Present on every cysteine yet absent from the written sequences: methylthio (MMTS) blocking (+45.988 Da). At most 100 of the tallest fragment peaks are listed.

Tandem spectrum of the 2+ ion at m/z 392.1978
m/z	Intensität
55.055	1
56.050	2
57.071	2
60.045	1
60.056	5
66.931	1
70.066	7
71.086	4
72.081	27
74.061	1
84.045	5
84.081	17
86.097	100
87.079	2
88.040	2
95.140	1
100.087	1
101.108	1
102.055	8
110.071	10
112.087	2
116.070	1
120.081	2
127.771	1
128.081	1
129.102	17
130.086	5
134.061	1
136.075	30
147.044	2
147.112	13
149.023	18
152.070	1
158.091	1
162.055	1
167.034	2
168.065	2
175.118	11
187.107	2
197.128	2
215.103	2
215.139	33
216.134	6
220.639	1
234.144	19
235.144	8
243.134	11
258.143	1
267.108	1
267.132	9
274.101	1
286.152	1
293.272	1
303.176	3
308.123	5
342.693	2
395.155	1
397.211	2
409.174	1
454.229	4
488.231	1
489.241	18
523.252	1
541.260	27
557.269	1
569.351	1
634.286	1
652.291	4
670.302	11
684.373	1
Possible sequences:
1) LESGYSK (confidence 99%)
Modified residues: none
Elemental formula: C34H54N8O13
Error: +0.0 ppm
Cleavages seen: 6 of 6
From protein: Midasin (MDN1, Q12019)
Location: 3033-3039
Species: Saccharomyces cerevisiae
Assigned peaks: 147.112 = y1; 234.144 = y2; 397.211 = y3; 454.229 = y4; 541.260 = y5; 670.302 = y6; 243.134 = b2; 129.102 = y1-H2O; 130.086 = y1-NH3; 216.134 = y2-H2O; 523.252 = y5-H2O; 652.291 = y6-H2O; 215.139 = a2; 274.101 = internal-ESG; 308.123 = internal-SGY; 395.155 = internal-SGYS; 60.045 = imm(S); 84.045 = imm(E-H2O); 84.081 = imm(K-NH3); 86.097 = imm(L/I); 101.108 = imm(K); 102.055 = imm(E); 136.075 = imm(Y)

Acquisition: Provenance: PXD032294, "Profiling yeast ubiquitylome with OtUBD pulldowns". Sample source (organism): Saccharomyces cerevisiae. Experimental condition: material: whole cell lysate, affinity pulldown eluate; medium: YPD; time: mid-exponential phase. The enzyme used for digestion was trypsin. Instrument for these spectra: Q Exactive.